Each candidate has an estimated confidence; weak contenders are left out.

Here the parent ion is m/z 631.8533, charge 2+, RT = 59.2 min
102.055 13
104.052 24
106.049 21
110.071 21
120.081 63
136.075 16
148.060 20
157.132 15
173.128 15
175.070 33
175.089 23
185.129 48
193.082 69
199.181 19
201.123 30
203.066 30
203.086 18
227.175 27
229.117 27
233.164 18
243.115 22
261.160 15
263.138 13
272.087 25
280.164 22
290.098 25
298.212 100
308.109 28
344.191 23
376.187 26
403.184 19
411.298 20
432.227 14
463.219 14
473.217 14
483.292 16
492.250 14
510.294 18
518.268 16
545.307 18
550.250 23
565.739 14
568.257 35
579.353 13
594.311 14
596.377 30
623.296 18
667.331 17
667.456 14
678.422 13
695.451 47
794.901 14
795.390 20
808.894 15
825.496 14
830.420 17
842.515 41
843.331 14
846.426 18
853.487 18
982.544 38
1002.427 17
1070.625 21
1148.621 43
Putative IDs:
* LALLGQVFLDSS [0.99]
Modified residues: none | Chemical formula: C58H95N13O18 | Theoretical neutral mass: 1261.6918 Da | Mass error: +0.2 ppm | Precursor neutral mass: 1261.692 Da
Fragment ions:
y1	106.049
y2	193.082
y3	308.109
y5	568.257
y6	667.331
y7	795.390
b2	185.129
b3	298.212
b4	411.298
b6	596.377
b7	695.451
b8	842.515
b10	1070.625
y2-18	175.070
y3-18	290.098
y4-18	403.184
y5-18	550.250
b6-17	579.353
b7-17	678.422
b8-17	825.496
a2	157.132
int. LL-28	199.181
int. LD-28	201.123
int. DS	203.066
int. LL	227.175
int. LD	229.117
int. FL-28	233.164
int. FL	261.160
int. FLD	376.187
int. GQVF	432.227
int. FLDS	463.219
immonium F	120.081

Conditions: The spectra were recorded with HCD fragmentation. These are synthetic peptides, not a digest.